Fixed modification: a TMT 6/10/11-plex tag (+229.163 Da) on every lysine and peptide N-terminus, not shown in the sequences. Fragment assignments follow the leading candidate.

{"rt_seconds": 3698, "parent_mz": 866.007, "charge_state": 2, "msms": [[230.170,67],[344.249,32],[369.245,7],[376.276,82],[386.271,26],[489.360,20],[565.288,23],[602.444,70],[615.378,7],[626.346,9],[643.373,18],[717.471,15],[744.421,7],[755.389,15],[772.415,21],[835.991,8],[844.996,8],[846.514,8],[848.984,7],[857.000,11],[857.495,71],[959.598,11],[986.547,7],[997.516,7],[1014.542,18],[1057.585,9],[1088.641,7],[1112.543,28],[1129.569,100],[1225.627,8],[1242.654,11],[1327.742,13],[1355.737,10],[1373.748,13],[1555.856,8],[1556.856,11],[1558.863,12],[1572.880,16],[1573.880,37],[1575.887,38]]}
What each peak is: 376.28: y1, 489.36: y2, 602.44: y3, 717.47: y4, 846.51: y5, 959.60: y6, 1088.64: y7, 386.27: b1, 643.37: b3, 772.42: b4, 1014.54: b6, 1129.57: b7, 565.29: b7++, 1242.65: b8, 1355.74: b9, 1327.74: y9-H2O, 626.35: b3-NH3, 755.39: b4-NH3, 997.52: b6-NH3, 1112.54: b7-NH3, 1225.63: b8-NH3, 615.38: a3, 744.42: a4, 986.55: a6, 857.00: prec-H2O++, 857.50: prec-NH3++, 230.17: intact tag
Possible peptides:
  RQEELEDLIK: high
Modifications: only the fixed ones | Explained intensity: 77% | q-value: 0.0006 | Protein match: Paramyosin, short form (Prm, P35416) | Protein's organism: Drosophila melanogaster | Precursor neutral mass: 1729.999 Da

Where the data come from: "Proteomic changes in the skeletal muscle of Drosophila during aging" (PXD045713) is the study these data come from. Sample: Drosophila melanogaster. The sample: run type: fraction series; strain: w1118; material: thorax (skeletal muscle), male; mixed conditions: age 1 week and 8 weeks; fraction: 7. Peptides were generated by digestion with trypsin. The measurements used Orbitrap Fusion as the mass spectrometer and HCD for fragmentation.